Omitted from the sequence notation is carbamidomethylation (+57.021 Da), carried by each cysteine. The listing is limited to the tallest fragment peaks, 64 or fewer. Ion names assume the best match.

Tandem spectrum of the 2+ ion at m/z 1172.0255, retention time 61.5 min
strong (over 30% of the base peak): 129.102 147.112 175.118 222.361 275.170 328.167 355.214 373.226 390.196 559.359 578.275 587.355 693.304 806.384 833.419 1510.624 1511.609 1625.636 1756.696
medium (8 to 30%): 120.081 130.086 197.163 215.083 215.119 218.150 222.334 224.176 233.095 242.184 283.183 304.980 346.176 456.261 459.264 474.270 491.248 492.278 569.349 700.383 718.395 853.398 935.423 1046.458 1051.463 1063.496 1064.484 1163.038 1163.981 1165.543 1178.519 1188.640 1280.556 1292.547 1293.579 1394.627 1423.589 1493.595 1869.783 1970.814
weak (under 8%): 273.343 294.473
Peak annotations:
  129.102 y1-H2O
  130.086 y1-NH3
  147.112 y1
  215.083 int. MT-H2O
  218.150 y2
  224.176 b2-H2O
  233.095 int. MT
  242.184 b2
  275.170 y3
  328.167 int. LMT-H2O
  346.176 int. LMT
  355.214 b3-H2O
  373.226 b3
  390.196 y4
  456.261 b4-H2O
  459.264 int. LMTI
  474.270 b4
  491.248 y5
  559.359 a5
  569.349 b5-H2O
  578.275 y6
  587.355 b5
  693.304 y7
  700.383 b6-H2O
  718.395 b6
  806.384 y8
  833.419 b7
  935.423 y9
  1046.458 y10-NH3
  1063.496 y10
  1163.038 precursor-H2O²⁺
  1165.543 b10
  1178.519 y11
  1280.556 b11
  1292.547 y12
  1423.589 y13
  1493.595 y14-NH3
  1510.624 y14
  1625.636 y15
  1756.696 y16
  1869.783 y17
  1970.814 y18
Sequences that fit:
- KLMTIMDSMNDQELDSTDGAK (99%)
PTMs: none | Precursor mass error: -3.2 ppm | Bonds covered: 19 of 20 | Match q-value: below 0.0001 | Observed mass: 2342.036 Da

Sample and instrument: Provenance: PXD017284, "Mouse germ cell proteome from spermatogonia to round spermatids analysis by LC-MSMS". Origin (species): Mus musculus. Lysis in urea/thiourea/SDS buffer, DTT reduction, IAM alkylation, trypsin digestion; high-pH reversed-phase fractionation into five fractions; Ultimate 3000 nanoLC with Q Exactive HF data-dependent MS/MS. The sample: material: male germ cells; fraction: fraction 1. Proteolysis: trypsin. Fragmentation: HCD; instrument: Q Exactive HF.